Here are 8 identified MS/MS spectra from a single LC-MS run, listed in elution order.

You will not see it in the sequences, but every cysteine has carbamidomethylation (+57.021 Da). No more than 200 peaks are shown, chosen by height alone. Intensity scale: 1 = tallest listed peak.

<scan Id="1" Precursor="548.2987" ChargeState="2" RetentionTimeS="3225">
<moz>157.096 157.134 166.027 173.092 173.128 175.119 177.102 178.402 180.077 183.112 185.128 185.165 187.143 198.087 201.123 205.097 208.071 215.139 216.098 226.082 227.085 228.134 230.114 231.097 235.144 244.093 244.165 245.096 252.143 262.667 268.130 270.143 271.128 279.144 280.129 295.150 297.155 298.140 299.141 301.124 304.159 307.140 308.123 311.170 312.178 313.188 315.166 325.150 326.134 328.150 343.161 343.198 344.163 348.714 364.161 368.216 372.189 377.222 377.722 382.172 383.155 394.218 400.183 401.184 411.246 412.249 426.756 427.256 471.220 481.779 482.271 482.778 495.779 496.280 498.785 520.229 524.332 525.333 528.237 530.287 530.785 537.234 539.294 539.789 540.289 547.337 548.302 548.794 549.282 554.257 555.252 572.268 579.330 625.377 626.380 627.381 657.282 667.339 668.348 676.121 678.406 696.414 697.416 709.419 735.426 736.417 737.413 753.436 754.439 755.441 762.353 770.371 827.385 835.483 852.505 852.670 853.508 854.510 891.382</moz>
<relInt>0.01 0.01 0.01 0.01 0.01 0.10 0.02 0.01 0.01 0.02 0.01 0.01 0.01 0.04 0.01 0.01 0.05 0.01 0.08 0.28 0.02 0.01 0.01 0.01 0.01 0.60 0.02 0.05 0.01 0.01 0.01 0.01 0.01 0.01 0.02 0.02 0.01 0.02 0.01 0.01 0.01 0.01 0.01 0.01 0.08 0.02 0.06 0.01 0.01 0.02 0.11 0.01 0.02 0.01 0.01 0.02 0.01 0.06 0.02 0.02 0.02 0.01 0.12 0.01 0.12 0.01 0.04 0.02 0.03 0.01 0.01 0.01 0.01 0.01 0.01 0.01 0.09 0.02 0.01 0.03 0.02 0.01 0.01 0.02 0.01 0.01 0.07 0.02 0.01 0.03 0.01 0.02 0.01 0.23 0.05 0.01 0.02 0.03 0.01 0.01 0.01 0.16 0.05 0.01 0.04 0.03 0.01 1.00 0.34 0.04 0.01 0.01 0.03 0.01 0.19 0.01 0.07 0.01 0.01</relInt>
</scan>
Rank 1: [+27.9949]-SQVGATIVHR
Reliability: probable, 90%
Other candidates: -
Protein's organism: Aquifex aeolicus
Assignments:
y1: 175.119
y2: 312.178
y3: 411.246
y4: 524.332
y5: 625.377
y6: 696.414
y6^2: 348.714
y7: 753.436
y7^2: 377.222
y8: 852.505
y8^2: 426.756
b2: 244.093
b3: 343.161
b4: 400.183
b5: 471.220
b6: 572.268
y2-NH3: 295.150
y3-NH3: 394.218
y6-H2O: 678.406
y7-H2O: 735.426
y7-NH3: 736.417
y7-H2O^2: 368.216
y8-NH3: 835.483
y9-H2O^2: 481.779
y9-NH3^2: 482.271
b2-H2O: 226.082
b3-H2O: 325.150
b3-NH3: 326.134
b4-H2O: 382.172
b4-NH3: 383.155
b6-H2O: 554.257
b7-H2O: 667.339
a2: 216.098
a3: 315.166
a4: 372.189
precursor-H2O^2: 539.294
precursor-NH3^2: 539.789
precursor^2: 548.302
VG internal: 157.096
AT internal: 173.092
TI-CO internal: 187.143
TI internal: 215.139
QV internal: 228.134
GAT internal: 230.114
GATI internal: 343.198
b2-H2O+i: 227.085
b2+i: 245.096
b3+i: 344.163
y7^2+i: 377.722
b4+i: 401.184
y3+i: 412.249
y8^2+i: 427.256
y4+i: 525.333
precursor-NH3^2+i: 540.289
y5+i: 626.380
y5+2i: 627.381
b7-H2O+i: 668.348
y6+i: 697.416
y7+i: 754.439
y7+2i: 755.441
y8+i: 853.508
y8+2i: 854.510

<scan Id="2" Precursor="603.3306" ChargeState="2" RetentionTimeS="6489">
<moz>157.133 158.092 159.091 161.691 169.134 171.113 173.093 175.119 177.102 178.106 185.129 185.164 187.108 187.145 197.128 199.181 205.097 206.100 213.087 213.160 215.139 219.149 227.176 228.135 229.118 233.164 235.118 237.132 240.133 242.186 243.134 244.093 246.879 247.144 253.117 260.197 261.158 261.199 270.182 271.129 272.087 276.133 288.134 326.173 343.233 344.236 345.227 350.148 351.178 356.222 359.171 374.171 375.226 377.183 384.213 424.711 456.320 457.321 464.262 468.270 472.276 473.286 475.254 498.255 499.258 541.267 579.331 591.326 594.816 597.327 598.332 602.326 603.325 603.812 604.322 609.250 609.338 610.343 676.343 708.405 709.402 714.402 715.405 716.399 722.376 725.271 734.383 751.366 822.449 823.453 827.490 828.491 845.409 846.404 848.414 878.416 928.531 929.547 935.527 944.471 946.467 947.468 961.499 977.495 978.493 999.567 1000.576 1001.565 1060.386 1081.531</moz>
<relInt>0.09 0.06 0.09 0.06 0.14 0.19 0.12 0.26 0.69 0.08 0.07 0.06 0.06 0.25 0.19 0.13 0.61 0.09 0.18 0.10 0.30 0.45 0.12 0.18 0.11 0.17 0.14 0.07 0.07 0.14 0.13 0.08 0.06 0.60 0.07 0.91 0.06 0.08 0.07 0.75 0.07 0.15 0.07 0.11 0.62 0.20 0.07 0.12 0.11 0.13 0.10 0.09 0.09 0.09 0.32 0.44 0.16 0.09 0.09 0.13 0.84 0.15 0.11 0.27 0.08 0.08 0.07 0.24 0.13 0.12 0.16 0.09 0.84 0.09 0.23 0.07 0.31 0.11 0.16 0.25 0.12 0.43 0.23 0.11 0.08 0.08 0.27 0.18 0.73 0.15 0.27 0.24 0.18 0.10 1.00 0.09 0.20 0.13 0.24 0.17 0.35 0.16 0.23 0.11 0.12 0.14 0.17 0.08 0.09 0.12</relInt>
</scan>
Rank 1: [+27.9949]-LELNVHPDIK
Reliability: probable, 90%
Other candidates: -
Protein's organism: Aquifex aeolicus
Assignments:
y2: 260.197
y3: 375.226
y4: 472.276
y5: 609.338
y6: 708.405
y7: 822.449
y8: 935.527
y8^2: 468.270
b2: 271.129
b3: 384.213
b4: 498.255
b5: 597.327
b6: 734.383
b8: 946.467
y2-H2O: 242.186
y5-H2O: 591.326
b2-H2O: 253.117
a2: 243.134
a3: 356.222
precursor-NH3^2: 594.816
PDI internal: 326.173
HPD internal: 350.148
NVH internal: 351.178
LNVH internal: 464.262
y2+i: 261.199
b4+i: 499.258
y5+i: 610.343
y6+i: 709.402
y7+i: 823.453
b8+i: 947.468

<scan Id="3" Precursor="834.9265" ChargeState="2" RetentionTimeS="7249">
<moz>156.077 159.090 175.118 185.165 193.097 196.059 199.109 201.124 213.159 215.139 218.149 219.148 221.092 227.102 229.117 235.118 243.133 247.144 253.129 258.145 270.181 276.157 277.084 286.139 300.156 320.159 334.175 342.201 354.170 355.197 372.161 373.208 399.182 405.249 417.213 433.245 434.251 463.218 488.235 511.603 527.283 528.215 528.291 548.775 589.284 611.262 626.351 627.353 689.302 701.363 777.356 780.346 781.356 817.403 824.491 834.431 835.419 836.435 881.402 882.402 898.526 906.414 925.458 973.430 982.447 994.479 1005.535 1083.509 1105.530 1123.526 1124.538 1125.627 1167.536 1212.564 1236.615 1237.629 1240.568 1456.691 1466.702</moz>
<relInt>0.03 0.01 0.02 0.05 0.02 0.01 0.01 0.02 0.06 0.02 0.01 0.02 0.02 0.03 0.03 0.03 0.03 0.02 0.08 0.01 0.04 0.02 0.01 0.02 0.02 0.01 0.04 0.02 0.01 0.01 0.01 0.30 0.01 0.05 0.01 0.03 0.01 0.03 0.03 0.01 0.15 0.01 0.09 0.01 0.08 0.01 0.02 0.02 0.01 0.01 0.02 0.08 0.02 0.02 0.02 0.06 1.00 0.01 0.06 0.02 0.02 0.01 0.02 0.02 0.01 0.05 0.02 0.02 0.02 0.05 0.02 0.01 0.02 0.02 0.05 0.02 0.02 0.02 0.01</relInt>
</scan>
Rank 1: LVGYIEITPEEATPH
Reliability: secure, 99%
Other candidates: -
Protein's organism: Aquifex aeolicus
Assignments:
y1: 156.077
y2: 253.129
y7: 780.346
y8: 881.402
y9: 994.479
y10: 1123.526
y11: 1236.615
y13: 1456.691
b2: 213.159
b3: 270.181
b4: 433.245
y2-H2O: 235.118
y10-H2O: 1105.530
a2: 185.165
a4: 405.249
VGY internal: 320.159
GYI internal: 334.175
GYIE internal: 463.218
b4+i: 434.251
y7+i: 781.356
y8+i: 882.402
y10+i: 1124.538
y11+i: 1237.629

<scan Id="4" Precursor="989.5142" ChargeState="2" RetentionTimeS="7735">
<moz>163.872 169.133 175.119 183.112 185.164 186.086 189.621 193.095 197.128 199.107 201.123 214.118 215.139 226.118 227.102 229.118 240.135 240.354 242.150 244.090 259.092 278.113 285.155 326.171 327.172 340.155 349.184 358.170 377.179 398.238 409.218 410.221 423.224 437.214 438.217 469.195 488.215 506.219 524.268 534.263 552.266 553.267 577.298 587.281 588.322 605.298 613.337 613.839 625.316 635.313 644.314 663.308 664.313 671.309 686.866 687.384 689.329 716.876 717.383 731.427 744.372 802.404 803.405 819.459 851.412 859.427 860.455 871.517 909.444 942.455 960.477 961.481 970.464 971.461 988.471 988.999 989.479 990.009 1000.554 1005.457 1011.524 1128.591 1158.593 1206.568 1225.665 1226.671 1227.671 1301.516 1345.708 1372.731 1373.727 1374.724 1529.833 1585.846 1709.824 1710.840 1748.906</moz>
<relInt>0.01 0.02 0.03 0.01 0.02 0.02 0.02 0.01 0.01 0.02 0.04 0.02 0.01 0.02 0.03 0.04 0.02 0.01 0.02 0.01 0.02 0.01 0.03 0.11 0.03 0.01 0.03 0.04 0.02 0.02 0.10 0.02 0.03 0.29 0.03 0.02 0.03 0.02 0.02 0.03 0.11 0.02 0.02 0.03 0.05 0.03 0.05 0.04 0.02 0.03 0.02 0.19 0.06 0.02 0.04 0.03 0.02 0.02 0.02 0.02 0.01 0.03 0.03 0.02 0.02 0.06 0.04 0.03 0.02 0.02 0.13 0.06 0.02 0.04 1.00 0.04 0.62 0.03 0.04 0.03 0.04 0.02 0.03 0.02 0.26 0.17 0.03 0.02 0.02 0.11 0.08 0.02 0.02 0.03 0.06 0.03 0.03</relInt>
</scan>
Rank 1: EVYGGVFPQEALVHIYR as its M+1 isotope
Reliability: secure, 99%
Other candidates: -
Protein's organism: Aquifex aeolicus
Assignments:
y1: 175.119
y4: 588.322
y5: 687.384
y7: 871.517
y8: 1000.554
y10: 1225.665
y10^2: 613.337
y11: 1372.731
y11^2: 686.866
y14: 1585.846
y15: 1748.906
b2: 229.118
b5: 506.219
b6: 605.298
b5-H2O: 488.215
b6-H2O: 587.281
a2: 201.123
a6: 577.298
GGV internal: 214.118
YGG internal: 278.113
VYGG internal: 377.179
y10^2+i: 613.839
y10+i: 1226.671
y10+2i: 1227.671
y11+i: 1373.727
y11+2i: 1374.724

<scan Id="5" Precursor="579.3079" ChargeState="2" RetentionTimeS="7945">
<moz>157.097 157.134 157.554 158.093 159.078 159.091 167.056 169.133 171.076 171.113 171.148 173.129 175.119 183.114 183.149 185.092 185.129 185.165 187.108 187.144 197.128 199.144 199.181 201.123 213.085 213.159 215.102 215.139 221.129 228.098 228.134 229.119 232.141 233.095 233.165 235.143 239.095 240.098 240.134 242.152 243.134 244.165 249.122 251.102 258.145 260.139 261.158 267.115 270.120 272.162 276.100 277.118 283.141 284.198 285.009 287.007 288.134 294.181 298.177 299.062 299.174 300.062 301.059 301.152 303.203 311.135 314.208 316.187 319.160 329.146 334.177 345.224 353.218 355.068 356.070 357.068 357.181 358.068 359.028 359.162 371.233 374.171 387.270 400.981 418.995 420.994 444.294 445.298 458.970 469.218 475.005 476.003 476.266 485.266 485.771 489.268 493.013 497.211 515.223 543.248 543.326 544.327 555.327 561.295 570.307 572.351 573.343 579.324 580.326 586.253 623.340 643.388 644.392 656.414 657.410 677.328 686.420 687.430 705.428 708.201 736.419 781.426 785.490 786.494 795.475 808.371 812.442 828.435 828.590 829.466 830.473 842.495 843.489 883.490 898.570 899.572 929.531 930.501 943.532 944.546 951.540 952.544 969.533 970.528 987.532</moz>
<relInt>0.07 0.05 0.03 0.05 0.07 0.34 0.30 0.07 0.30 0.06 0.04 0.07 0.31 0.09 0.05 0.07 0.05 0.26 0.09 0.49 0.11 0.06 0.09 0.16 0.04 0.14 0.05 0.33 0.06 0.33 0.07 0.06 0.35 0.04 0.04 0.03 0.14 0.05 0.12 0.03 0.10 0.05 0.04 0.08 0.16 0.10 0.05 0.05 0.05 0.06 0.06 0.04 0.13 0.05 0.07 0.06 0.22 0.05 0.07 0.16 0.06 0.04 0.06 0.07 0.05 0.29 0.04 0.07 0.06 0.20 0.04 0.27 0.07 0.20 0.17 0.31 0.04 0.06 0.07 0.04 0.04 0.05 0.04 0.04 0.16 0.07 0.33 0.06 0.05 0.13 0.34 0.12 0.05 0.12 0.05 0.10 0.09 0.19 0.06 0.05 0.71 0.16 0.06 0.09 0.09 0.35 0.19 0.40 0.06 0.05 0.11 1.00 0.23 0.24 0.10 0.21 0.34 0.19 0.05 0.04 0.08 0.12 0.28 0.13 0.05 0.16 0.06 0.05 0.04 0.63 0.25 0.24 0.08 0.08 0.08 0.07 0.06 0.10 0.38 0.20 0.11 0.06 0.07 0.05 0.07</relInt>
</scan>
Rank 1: [+27.9949]-AAGTWAQVLGR
Reliability: probable, 90%
Other candidates: -
Protein's organism: Aquifex aeolicus
Assignments:
y1: 175.119
y2: 232.141
y3: 345.224
y4: 444.294
y5: 572.351
y6: 643.388
y7: 829.466
y8: 930.501
y9: 987.532
b2: 171.076
b3: 228.098
b4: 329.146
b5: 515.223
b6: 586.253
y1-NH3: 158.093
y5-NH3: 555.327
y7-NH3: 812.442
y9-H2O: 969.533
y9-H2O^2: 485.266
b4-H2O: 311.135
b5-H2O: 497.211
a4: 301.152
precursor-H2O^2: 570.307
imm(W): 159.091
y4+i: 445.298
y9-H2O^2+i: 485.771
y6+i: 644.392
y7+i: 830.473
y9-H2O+i: 970.528

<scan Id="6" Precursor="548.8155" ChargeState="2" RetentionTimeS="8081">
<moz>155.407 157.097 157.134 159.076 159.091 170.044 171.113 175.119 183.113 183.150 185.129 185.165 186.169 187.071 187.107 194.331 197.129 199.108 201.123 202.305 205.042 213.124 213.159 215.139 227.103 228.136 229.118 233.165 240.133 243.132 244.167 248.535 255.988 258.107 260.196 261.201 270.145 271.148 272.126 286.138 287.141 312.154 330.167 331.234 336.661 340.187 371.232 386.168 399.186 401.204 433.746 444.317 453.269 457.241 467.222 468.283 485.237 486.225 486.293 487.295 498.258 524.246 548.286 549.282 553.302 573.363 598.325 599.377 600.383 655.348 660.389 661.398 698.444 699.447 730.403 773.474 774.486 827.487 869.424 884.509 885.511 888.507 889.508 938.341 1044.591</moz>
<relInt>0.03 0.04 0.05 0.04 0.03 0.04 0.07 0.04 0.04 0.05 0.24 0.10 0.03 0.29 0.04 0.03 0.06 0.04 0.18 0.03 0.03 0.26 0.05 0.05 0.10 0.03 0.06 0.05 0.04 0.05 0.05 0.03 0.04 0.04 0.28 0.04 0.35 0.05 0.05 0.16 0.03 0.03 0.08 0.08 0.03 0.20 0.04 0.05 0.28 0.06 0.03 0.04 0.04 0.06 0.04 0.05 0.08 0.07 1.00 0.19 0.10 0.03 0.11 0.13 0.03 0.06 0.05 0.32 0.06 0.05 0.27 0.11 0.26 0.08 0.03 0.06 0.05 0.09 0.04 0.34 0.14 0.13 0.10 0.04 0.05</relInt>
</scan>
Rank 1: [+27.9949]-AIGEVIPELK
Reliability: probable, 90%
Other candidates: -
Protein's organism: Aquifex aeolicus
Assignments:
y2: 260.196
y4: 486.293
y5: 599.377
y6: 698.444
y7: 827.487
y8: 884.509
b2: 213.124
b3: 270.145
b4: 399.186
b5: 498.258
y3-H2O: 371.232
y4-H2O: 468.283
a2: 185.129
GE-CO internal: 159.076
IG internal: 171.113
VI-CO internal: 185.165
GE internal: 187.071
PE-CO internal: 199.108
EV-CO internal: 201.123
VI internal: 213.159
EL-CO internal: 215.139
PE internal: 227.103
EV internal: 229.118
EL internal: 243.132
GEV internal: 286.138
IPE internal: 340.187
IPEL internal: 453.269
VI-CO internal+i: 186.169
y2+i: 261.201
b3+i: 271.148
GEV internal+i: 287.141
y4+i: 487.295
y5+i: 600.383
y6+i: 699.447
y8+i: 885.511

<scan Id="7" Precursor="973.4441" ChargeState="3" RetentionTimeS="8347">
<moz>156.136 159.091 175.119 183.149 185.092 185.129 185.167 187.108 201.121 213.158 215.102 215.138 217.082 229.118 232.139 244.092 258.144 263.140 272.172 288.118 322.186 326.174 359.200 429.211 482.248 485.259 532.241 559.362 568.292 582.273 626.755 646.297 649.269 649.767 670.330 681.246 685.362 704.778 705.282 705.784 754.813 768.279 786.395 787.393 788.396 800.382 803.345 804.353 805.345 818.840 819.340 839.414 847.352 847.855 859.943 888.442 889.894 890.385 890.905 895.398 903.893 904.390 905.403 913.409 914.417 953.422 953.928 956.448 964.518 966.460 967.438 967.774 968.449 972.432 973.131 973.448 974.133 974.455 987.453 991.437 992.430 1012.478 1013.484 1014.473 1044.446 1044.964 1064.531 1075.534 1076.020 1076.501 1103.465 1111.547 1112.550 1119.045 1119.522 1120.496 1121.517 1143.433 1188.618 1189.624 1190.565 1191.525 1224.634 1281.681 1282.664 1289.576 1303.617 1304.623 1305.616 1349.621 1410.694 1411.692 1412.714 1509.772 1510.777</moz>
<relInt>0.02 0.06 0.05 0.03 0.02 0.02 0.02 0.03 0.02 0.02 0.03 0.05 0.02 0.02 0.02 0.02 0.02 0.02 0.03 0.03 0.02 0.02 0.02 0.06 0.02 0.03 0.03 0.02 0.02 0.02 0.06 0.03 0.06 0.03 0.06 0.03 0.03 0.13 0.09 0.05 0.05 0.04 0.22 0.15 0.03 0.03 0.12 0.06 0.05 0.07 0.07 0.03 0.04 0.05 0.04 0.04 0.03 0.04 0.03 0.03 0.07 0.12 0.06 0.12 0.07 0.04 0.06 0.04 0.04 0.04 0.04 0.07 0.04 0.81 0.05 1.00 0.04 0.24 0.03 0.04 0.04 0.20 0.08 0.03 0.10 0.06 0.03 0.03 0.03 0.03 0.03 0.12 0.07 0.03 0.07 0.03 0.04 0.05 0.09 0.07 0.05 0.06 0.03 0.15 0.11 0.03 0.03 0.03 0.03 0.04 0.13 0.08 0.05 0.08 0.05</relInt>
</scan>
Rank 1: DDDPTHSPMFHQVEGLVVNEYANFR as its M+1 isotope
Reliability: secure, 99%
Other candidates: -
Protein's organism: Aquifex aeolicus
Assignments:
y1: 175.119
y2: 322.186
y5: 670.330
y7: 913.409
y8: 1012.478
y9: 1111.547
y10: 1224.634
y11: 1281.681
y12: 1410.694
y13: 1509.772
y18^2: 1075.534
y19^2: 1119.045
b6: 681.246
b7: 768.279
b10: 1143.433
b12^2: 704.778
b14^2: 818.840
b15^2: 847.352
b16^2: 903.893
b17^2: 953.422
y7-H2O: 895.398
b23-H2O^2: 1289.576
precursor-NH3^3: 967.438
b12^2+i: 705.282
b12^2+2i: 705.784
b14^2+i: 819.340
b15^2+i: 847.855
b16^2+i: 904.390
y7+i: 914.417
b17^2+i: 953.928
precursor-NH3^3+i: 967.774
y8+i: 1013.484
y9+i: 1112.550
y12+i: 1411.692
y13+i: 1510.777

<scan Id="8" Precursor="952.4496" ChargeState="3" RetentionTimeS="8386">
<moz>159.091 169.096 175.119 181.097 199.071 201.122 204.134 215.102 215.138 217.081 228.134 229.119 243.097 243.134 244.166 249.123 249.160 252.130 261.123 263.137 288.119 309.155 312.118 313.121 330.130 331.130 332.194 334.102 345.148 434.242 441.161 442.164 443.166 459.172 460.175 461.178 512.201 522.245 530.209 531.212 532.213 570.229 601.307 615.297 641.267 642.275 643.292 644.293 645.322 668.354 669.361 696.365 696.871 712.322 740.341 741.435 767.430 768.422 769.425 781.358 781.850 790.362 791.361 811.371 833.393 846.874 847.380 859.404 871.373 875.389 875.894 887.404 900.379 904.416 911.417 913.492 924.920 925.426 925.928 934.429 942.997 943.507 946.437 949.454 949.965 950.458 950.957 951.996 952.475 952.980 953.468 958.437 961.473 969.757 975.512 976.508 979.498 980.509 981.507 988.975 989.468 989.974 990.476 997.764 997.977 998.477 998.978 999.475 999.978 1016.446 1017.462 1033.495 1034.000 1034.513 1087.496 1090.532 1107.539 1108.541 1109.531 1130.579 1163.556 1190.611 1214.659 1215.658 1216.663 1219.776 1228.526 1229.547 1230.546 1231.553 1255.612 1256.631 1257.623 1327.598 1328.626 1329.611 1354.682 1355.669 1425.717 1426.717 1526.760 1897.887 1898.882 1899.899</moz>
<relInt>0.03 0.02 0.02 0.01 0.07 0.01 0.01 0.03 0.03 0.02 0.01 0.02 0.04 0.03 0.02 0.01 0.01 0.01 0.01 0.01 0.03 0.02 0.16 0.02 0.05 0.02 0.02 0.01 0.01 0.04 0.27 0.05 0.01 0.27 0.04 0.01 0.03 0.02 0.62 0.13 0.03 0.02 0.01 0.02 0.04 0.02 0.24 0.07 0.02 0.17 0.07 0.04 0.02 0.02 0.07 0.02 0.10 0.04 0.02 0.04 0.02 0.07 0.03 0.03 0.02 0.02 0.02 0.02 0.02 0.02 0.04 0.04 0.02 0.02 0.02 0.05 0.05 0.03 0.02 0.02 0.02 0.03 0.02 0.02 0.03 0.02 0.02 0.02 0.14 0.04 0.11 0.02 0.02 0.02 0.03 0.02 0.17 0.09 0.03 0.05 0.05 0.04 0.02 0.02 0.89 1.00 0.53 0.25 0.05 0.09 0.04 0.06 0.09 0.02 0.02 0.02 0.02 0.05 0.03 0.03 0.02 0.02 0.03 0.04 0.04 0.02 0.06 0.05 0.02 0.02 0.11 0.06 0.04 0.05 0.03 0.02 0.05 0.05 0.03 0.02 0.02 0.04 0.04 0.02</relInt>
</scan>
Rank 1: [+27.9949]-DVSEAIFAPPNCTAVFEPDVPHMGVK
Reliability: probable, 90%
Other candidates: -
Protein's organism: Aquifex aeolicus
Assignments:
y4: 434.242
y6: 668.354
y7: 767.430
y9: 979.498
y10: 1108.541
y11: 1255.612
y12: 1354.682
y13: 1425.717
y14: 1526.760
y17: 1897.887
y17^2: 949.454
y18^2: 997.977
y19^2: 1033.495
y21^2: 1163.556
b2: 243.097
b3: 330.130
b4: 459.172
b5: 530.209
b6: 643.292
b7: 790.362
y10-H2O: 1090.532
y18-H2O^2: 988.975
b3-H2O: 312.118
b4-H2O: 441.161
b5-H2O: 512.201
a2: 215.102
a6: 615.297
precursor-H2O^3: 946.437
AP internal: 169.096
SE-H2O internal: 199.071
SE internal: 217.081
SEA internal: 288.119
PPN internal: 309.155
AIF internal: 332.194
PHMGV internal: 522.245
PPNCT internal: 570.229
PPNCTA internal: 641.267
b3-H2O+i: 313.121
b3+i: 331.130
b4-H2O+i: 442.164
b4-H2O+2i: 443.166
b4+i: 460.175
b4+2i: 461.178
b5+i: 531.212
b5+2i: 532.213
PPNCTA internal+i: 642.275
b6+i: 644.293
y6+i: 669.361
b7+i: 791.361
y9+i: 980.509
y9+2i: 981.507
y18-H2O^2+i: 989.468
y18-H2O^2+2i: 989.974
y18-H2O^2+3i: 990.476
y18^2+i: 998.477
y18^2+2i: 998.978
y18^2+3i: 999.475
y19^2+i: 1034.000
y13+i: 1426.717
y17+i: 1898.882
y17+2i: 1899.899

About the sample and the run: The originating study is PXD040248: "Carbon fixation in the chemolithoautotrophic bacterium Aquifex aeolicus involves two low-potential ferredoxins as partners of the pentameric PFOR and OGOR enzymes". The sample was prepared from Aquifex aeolicus. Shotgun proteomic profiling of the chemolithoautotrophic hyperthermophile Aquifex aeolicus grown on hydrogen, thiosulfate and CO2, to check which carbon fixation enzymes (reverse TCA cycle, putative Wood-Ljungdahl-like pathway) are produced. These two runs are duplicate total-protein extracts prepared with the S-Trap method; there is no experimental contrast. Conditions of this sample: strain: VF5; material: cells; medium: SME mineral medium with thiosulfate under H2/CO2; time: late exponential phase; extract: total protein extract (5% SDS), S-Trap digestion. The protein sample was treated with trypsin for digestion. Spectra were recorded on Q Exactive using HCD fragmentation.